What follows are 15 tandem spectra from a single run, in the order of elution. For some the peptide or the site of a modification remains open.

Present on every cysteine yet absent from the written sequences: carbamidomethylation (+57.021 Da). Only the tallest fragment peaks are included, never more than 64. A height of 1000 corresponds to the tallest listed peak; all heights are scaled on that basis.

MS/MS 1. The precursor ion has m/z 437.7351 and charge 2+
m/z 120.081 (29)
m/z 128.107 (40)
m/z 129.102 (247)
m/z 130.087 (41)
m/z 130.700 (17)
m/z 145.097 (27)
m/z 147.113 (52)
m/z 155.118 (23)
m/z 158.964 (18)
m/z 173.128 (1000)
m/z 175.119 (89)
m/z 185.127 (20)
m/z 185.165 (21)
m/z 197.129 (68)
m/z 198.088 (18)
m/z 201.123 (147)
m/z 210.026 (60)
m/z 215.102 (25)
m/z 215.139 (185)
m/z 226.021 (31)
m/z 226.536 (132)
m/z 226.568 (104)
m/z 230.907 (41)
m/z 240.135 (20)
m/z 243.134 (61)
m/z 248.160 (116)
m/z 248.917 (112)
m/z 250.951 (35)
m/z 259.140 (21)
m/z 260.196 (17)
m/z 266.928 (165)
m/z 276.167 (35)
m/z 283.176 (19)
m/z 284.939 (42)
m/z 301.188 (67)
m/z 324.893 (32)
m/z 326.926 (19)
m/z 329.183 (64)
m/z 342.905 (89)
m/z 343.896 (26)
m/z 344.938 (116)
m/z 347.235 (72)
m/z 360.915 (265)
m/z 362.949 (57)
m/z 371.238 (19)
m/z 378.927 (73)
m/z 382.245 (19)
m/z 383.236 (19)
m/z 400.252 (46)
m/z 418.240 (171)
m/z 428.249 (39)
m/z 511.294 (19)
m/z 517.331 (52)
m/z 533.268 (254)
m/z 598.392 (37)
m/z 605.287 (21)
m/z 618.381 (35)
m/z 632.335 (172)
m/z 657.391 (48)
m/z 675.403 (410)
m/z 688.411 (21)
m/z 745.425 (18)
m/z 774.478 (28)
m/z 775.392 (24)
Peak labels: {"175.119": "y1", "276.167": "y2", "418.240": "y4", "533.268": "y5", "632.335": "y6", "745.425": "y7", "243.134": "b2", "259.140": "y2-NH3", "215.139": "a2"}
Best match: ELVDAATR [firm, 99%]
Probably mixed in: TVGTGIVTK, 2+, precursor 438.26. Ions: y1 147.113, b2 201.123, y2 248.160, y5 517.331, y6 618.381, y7 675.403, y8 774.478

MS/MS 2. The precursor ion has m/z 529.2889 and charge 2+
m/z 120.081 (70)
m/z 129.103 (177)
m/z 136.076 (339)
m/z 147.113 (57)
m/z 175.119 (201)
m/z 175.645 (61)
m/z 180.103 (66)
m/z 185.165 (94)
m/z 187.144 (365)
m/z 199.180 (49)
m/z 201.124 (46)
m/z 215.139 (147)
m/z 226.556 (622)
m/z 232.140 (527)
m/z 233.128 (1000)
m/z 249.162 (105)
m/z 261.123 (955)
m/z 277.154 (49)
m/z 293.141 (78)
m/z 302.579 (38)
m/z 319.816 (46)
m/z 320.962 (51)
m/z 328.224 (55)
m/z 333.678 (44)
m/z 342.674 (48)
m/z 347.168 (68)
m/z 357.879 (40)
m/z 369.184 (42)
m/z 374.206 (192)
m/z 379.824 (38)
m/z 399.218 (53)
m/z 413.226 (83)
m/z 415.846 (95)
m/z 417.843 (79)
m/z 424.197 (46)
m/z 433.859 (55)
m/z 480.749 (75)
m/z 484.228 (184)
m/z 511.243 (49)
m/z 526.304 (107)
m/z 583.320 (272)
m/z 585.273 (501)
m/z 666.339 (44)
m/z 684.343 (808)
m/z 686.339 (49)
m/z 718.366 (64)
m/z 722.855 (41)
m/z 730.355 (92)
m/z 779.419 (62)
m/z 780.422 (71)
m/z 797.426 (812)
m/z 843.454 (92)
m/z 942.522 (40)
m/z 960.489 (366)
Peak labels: {"147.113": "y1", "526.304": "y6", "583.320": "y7", "730.355": "y8", "215.139": "b2", "328.224": "b3", "129.103": "y1-H2O", "187.144": "a2"}
Best match: TILM[Oxidation]GPPGAGK [good, 90%]

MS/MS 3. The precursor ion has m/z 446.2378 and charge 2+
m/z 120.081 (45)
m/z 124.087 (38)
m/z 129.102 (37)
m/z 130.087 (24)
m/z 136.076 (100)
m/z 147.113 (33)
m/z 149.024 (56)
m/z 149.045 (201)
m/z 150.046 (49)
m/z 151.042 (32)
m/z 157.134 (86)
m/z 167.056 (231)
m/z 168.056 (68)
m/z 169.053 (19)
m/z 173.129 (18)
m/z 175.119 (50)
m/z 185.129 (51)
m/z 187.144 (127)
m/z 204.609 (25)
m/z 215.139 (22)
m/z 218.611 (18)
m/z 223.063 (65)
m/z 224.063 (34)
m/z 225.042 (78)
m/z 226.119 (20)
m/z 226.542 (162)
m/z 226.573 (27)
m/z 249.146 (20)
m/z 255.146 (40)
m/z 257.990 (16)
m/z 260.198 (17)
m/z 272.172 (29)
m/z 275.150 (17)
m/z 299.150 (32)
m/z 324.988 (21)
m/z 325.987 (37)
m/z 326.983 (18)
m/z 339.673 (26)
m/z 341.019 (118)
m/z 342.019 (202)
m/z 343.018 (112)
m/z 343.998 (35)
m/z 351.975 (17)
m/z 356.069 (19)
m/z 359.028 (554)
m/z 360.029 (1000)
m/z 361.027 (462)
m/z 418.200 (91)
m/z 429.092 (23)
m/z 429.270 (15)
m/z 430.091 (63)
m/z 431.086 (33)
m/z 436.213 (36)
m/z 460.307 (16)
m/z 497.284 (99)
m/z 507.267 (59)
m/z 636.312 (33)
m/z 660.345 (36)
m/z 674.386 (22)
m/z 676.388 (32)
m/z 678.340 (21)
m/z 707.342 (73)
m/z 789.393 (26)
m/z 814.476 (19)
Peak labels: {"175.119": "y1", "507.267": "y5", "636.312": "y6", "707.342": "y7", "185.129": "b2", "660.345": "b7", "157.134": "a2", "120.081": "imm. F"}
Best match: ALAEGAFGR [good, 90%]

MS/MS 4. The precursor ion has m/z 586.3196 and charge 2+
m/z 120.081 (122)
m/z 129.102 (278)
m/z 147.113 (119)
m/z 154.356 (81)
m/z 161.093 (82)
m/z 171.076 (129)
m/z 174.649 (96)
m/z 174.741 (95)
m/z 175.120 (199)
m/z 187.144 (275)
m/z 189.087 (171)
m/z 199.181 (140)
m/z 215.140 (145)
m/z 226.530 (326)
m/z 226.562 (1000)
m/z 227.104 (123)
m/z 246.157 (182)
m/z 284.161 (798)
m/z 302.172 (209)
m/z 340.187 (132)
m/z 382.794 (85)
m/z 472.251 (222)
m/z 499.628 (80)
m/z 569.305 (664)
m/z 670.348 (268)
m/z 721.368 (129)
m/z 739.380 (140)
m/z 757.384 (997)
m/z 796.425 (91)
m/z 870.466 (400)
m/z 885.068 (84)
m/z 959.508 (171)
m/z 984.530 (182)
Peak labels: {"175.120": "y1", "246.157": "y2", "472.251": "y4", "569.305": "y5", "670.348": "y6", "757.384": "y7", "870.466": "y8", "189.087": "b2", "302.172": "b3", "739.380": "y7-H2O", "171.076": "b2-H2O", "284.161": "b3-H2O", "161.093": "a2", "187.144": "int. TL-CO", "215.140": "int. TL", "227.104": "int. PE"}
Best match: STLLSTPPEAR [firm, 99%]

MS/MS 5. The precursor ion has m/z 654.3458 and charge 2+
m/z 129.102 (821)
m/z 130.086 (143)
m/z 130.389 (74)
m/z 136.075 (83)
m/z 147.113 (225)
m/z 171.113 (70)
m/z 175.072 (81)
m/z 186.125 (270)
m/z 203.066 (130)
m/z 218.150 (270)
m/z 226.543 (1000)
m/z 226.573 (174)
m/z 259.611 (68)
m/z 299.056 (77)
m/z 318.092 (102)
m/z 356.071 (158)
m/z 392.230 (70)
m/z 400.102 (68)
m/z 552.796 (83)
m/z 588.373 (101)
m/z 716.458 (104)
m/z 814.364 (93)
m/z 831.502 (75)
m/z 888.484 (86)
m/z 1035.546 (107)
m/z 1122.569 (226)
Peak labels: {"147.113": "y1", "218.150": "y2", "888.484": "y8", "1035.546": "y9", "1122.569": "y10", "186.125": "b2", "129.102": "y1-H2O", "130.086": "y1-NH3"}
Best match: GKSFEEIDAIAK [good, 90%]

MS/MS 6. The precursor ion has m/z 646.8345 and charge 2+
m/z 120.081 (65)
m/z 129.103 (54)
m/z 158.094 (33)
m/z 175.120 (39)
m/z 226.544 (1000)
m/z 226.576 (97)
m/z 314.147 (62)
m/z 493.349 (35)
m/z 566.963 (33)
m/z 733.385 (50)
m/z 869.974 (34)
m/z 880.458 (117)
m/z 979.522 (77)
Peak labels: {"175.120": "y1", "733.385": "y7", "880.458": "y8", "979.522": "y9", "314.147": "b3", "158.094": "a2", "120.081": "imm. F"}
Best match: NAQVFTGASIER [good, 90%]

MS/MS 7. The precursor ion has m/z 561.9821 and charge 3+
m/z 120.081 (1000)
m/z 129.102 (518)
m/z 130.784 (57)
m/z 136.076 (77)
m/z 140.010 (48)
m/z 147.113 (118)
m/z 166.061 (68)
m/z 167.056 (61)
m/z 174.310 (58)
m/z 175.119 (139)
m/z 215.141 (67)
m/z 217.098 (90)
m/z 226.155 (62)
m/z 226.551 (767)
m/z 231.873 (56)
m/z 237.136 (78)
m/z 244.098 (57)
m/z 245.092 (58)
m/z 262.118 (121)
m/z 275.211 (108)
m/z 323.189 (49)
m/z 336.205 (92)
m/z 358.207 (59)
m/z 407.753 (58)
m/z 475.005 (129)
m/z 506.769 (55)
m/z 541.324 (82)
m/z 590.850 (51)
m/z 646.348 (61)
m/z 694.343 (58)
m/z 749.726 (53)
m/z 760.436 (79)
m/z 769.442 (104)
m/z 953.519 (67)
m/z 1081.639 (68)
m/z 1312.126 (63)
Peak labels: {"147.113": "y1", "275.211": "y2", "953.519": "y8", "1081.639": "y9", "541.324": "y9(2+)", "590.850": "y10(2+)", "262.118": "b2", "129.102": "y1-H2O", "760.436": "y13-NH3(2+)", "245.092": "b2-NH3", "120.081": "imm. F"}
Best match: FNEIVKETSTFIKK [good, 90%]

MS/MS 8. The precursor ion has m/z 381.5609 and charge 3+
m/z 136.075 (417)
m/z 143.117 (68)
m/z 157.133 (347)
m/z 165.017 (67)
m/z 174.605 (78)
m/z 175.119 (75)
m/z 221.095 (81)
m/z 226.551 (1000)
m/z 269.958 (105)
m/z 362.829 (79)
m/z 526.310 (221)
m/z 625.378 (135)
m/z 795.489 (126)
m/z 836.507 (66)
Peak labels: {"175.119": "y1", "526.310": "y4", "625.378": "y5", "795.489": "y7", "157.133": "a2", "136.075": "imm. Y"}
Best match: ALYGLVTHLR [good, 90%]

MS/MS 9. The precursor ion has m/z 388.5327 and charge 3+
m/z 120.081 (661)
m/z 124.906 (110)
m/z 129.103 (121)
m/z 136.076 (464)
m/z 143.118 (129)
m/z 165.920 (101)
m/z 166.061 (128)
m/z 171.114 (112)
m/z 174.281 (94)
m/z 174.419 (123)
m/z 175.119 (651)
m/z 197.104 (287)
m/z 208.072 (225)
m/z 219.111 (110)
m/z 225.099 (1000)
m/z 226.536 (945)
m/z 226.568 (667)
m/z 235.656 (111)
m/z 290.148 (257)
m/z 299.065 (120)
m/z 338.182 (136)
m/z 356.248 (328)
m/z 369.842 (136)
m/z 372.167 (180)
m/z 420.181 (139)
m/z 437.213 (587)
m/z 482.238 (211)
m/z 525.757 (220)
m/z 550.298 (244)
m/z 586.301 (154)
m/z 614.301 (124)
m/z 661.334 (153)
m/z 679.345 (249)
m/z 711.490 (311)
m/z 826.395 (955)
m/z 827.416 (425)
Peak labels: {"175.119": "y1", "290.148": "y2", "437.213": "y3", "219.111": "y3(2+)", "550.298": "y4", "679.345": "y5", "826.395": "y6", "482.238": "y7(2+)", "525.757": "y8(2+)", "338.182": "b3", "614.301": "b5", "420.181": "y3-NH3", "661.334": "y5-H2O", "586.301": "a5", "197.104": "int. SH-CO", "225.099": "int. SH", "372.167": "int. SHF", "120.081": "imm. F"}
Best match: ISHFELFDR [firm, 99%]

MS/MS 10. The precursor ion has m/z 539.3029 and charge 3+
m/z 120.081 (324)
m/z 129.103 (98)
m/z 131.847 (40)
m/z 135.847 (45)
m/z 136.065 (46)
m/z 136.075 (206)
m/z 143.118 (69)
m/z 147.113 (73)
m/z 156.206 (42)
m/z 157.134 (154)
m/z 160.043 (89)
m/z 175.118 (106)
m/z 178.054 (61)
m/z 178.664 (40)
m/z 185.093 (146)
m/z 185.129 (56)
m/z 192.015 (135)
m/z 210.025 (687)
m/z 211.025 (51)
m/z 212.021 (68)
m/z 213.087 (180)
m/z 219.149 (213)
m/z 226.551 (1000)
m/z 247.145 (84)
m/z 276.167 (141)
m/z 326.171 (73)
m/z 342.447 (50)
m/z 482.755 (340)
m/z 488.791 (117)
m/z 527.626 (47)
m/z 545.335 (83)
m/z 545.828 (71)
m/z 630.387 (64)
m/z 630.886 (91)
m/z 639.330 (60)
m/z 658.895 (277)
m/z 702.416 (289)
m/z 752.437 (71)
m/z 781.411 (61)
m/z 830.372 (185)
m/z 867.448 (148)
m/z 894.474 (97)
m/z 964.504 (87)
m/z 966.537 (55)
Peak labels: {"175.118": "y1", "276.167": "y2", "488.791": "y9(2+)", "545.335": "y10(2+)", "630.387": "y12(2+)", "658.895": "y13(2+)", "702.416": "y14(2+)", "213.087": "b2", "185.093": "a2", "630.886": "y12(2+) iso1"}
Best match: DPSGGLLPRPPPVGTR [good, 90%]

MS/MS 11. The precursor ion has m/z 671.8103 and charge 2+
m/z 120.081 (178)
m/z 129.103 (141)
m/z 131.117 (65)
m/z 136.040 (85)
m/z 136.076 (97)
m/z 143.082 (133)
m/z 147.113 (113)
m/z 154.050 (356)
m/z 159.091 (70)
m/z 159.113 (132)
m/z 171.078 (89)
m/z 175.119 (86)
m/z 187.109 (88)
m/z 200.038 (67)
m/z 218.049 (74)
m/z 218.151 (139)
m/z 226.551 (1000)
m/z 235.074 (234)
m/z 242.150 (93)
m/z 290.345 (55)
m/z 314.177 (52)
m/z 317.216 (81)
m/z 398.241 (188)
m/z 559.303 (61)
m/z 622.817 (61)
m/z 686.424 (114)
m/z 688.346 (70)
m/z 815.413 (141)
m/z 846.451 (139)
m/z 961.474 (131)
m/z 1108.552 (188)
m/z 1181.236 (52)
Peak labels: {"147.113": "y1", "218.151": "y2", "317.216": "y3", "686.424": "y7", "846.451": "y8", "961.474": "y9", "1108.552": "y10", "235.074": "b2", "129.103": "y1-H2O", "171.078": "b2-CH4SO", "120.081": "imm. F"}
Best match: SM[Oxidation]FDCGAQIVAK [firm, 99%]

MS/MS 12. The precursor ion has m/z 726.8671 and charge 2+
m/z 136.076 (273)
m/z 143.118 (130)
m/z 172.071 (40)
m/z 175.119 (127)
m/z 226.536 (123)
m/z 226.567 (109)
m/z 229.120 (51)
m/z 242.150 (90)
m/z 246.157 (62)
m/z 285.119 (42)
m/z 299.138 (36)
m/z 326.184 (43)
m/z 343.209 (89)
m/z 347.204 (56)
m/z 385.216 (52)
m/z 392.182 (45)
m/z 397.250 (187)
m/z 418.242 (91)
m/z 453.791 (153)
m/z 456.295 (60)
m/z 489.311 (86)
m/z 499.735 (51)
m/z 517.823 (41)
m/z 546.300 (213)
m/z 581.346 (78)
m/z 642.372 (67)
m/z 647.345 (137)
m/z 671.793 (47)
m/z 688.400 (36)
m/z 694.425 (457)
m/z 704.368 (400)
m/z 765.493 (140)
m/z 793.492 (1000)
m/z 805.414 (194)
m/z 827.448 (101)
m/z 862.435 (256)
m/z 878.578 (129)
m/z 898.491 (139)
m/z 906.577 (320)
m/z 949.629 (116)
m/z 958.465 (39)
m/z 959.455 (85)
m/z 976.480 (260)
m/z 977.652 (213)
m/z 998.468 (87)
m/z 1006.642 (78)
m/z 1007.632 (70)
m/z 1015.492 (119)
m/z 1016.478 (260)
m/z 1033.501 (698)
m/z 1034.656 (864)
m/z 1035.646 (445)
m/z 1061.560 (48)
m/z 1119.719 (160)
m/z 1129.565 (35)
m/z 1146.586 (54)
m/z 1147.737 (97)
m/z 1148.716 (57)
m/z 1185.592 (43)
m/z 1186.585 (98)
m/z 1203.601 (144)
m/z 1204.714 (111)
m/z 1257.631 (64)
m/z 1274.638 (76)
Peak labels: {"175.119": "y1", "246.157": "y2", "343.209": "y3", "456.295": "y4", "642.372": "y5", "827.448": "y7", "898.491": "y8", "1061.560": "y9", "229.120": "b2", "392.182": "b3", "326.184": "y3-NH3", "136.076": "imm. Y"}
Best match: LDYYANAWLPAR [good, 90%]

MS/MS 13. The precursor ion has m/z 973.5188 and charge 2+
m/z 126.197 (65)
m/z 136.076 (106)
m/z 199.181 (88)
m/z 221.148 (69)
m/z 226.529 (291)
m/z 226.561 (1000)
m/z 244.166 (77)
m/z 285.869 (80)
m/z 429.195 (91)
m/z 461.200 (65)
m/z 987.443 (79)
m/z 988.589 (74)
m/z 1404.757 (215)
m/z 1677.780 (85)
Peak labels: {"244.166": "y2", "1404.757": "y12", "199.181": "a2", "429.195": "int. LEGE", "136.076": "imm. Y"}
Best match: ILEGEPIQVYLSTMQPK [tentative, 60%] or anything else [tentative, 40%]

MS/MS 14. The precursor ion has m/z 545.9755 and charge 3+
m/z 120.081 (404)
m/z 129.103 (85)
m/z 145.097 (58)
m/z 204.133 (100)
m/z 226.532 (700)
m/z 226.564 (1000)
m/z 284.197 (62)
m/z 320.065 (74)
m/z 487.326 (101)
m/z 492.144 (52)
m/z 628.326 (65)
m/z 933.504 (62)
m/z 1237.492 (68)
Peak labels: {"204.133": "y2", "487.326": "y5", "628.326": "b6", "129.103": "y1-H2O", "284.197": "int. LAV", "120.081": "imm. F"}
Best match: KVGLDDFNFLAVLGK [tentative, 60%] or anything else [tentative, 40%]

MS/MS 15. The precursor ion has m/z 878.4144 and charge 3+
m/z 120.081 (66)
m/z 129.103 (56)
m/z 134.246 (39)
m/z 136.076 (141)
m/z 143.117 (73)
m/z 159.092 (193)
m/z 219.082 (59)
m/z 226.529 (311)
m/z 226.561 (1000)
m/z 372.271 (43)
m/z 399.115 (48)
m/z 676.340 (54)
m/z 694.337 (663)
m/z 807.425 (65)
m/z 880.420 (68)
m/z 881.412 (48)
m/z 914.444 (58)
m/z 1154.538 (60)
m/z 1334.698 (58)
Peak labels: {"694.337": "y6", "807.425": "y7", "1154.538": "y10", "914.444": "b9", "129.103": "y1-H2O", "676.340": "y6-H2O", "143.117": "a2", "219.082": "int. AM[Oxidation]", "136.076": "imm. Y", "159.092": "imm. W"}
Best match: AVWSGGQEVLAM[Oxidation]AYDTMIPGYETK [tentative, 55%] or anything else [tentative, 45%]

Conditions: This sample is of Fomitopsis pinicola origin. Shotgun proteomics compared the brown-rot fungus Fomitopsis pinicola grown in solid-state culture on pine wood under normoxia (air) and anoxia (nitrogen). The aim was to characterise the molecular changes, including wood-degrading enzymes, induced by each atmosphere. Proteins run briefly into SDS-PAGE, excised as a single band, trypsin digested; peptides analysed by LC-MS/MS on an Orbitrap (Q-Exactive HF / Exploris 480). Digestion was done with trypsin. MS instrument: Orbitrap Exploris 480.